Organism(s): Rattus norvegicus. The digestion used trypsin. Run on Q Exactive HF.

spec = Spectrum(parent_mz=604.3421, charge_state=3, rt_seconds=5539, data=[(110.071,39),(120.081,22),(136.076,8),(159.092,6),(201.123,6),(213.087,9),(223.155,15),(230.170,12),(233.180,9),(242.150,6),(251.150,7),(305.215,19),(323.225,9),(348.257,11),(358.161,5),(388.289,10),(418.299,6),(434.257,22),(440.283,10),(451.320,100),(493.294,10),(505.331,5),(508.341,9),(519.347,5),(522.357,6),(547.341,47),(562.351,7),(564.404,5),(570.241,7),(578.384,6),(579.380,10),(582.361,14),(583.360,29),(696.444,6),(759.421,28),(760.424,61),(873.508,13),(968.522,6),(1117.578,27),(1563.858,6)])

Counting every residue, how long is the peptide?
Number of residues: 10.

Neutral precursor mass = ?
1810.004 Da, i.e. (m/z − 1.00728) × 3.

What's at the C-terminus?
K (lysine).

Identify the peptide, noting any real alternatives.
(+304.21)-ELPDLEDLMK(+304.21) (0.99)

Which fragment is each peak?
  451.320 y1
  582.361 y2
  434.257 b1
  547.341 b2
  759.421 b4
  519.347 a2
  358.161 int. DLE
  570.241 int. PDLED
  305.215 whole tag

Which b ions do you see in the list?
b1, b2 and b4.

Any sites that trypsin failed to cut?
Count: 0.